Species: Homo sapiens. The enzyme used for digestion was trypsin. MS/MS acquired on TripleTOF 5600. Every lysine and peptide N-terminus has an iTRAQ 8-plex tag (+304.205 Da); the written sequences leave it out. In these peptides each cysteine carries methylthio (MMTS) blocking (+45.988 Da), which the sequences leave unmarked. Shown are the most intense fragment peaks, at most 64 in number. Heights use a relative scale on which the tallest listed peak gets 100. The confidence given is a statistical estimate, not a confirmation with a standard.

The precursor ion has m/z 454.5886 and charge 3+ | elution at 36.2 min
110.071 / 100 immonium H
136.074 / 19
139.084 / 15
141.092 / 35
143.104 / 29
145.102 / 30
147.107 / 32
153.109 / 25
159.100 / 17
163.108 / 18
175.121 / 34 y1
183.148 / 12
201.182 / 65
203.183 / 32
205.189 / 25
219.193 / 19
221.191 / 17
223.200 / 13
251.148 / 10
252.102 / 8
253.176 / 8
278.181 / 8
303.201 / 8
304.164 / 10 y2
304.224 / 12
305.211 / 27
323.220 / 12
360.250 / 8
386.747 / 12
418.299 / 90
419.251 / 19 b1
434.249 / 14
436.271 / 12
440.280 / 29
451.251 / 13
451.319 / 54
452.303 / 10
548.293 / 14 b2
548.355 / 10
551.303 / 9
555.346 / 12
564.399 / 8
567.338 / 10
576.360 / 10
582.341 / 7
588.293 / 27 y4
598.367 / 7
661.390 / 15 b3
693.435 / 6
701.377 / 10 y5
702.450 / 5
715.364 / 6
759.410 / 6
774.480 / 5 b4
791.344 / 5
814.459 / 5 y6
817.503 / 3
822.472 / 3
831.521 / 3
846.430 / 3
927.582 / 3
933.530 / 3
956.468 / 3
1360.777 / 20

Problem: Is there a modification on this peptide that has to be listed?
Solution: No, there is none to report.

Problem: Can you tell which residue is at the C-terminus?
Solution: That is arginine (R).

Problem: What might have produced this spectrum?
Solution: NELLHFER 0.98

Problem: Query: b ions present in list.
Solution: b1, b2, b3 and b4.

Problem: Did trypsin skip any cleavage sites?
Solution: The peptide contains none.

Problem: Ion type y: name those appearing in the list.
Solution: y1, y2, y4, y5 and y6.